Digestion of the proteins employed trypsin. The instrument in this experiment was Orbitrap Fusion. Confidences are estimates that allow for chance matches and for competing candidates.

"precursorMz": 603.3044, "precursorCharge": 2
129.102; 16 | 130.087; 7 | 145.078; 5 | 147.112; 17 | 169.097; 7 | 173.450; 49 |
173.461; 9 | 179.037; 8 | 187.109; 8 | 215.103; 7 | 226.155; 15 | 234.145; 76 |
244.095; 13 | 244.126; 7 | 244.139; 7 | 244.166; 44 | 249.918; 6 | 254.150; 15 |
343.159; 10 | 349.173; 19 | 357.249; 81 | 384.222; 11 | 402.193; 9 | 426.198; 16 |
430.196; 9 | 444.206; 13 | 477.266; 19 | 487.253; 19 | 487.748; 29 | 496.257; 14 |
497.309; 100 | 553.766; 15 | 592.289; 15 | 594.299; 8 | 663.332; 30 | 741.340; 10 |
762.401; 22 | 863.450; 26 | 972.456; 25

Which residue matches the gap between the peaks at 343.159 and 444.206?
The observed gap, 101.047, agrees with the residue mass of threonine (T), 101.048.

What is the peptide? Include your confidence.
VDQTVADKN[+0.9840]SK [0.99]

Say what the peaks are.
147.11: y1, 234.15: y2, 349.17: y3, 477.27: y4, 592.29: y5, 663.33: y6, 762.40: y7, 863.45: y8, 496.26: y9^2, 553.77: y10^2, 215.10: b2, 343.16: b3, 444.21: b4, 972.46: b9, 129.10: y1-H2O, 130.09: y1-NH3, 487.25: y9-H2O^2, 487.75: y9-NH3^2, 426.20: b4-H2O, 187.11: a2, 594.30: p-H2O^2, 430.20: internal ADKN[+0.9840]

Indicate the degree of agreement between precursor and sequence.
Referenced to the computed m/z of 603.3040, the error is +0.6 ppm.